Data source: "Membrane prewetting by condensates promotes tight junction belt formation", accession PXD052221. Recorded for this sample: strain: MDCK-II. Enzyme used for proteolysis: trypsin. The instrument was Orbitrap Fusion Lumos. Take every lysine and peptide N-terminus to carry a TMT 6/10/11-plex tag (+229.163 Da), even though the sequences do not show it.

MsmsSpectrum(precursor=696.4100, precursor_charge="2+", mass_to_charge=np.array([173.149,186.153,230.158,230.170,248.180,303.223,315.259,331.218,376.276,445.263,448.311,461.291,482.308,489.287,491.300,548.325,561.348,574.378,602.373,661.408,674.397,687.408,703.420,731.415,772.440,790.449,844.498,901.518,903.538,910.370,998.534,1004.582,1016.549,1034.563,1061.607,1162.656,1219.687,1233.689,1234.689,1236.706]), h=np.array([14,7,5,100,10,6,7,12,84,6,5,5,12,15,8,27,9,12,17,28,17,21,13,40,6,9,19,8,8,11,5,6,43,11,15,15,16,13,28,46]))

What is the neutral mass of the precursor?
1390.805 Da, found by subtracting 1.00728 from the m/z and multiplying the difference by 2.

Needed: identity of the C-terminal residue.
K = lysine.

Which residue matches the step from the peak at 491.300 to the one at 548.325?
That is a gap of 57.025, so it matches glycine (G) (residue mass 57.021).

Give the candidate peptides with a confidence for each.
TGTLELGDK - secure

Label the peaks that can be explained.
376.276 [y1]; 491.300 [y2]; 548.325 [y3]; 661.408 [y4]; 790.449 [y5]; 903.538 [y6]; 1004.582 [y7]; 1061.607 [y8]; 331.218 [b1]; 489.287 [b3]; 602.373 [b4]; 731.415 [b5]; 844.498 [b6]; 901.518 [b7]; 1016.549 [b8]; 772.440 [y5-H2O]; 998.534 [b8-H2O]; 303.223 [a1]; 461.291 [a3]; 574.378 [a4]; 703.420 [a5]; 687.408 [p-H2O++]; 230.170 [intact tag]

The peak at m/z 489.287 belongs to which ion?
At m/z 489.287: b3, corresponding to the first 3 residues (TGT), charge 1+.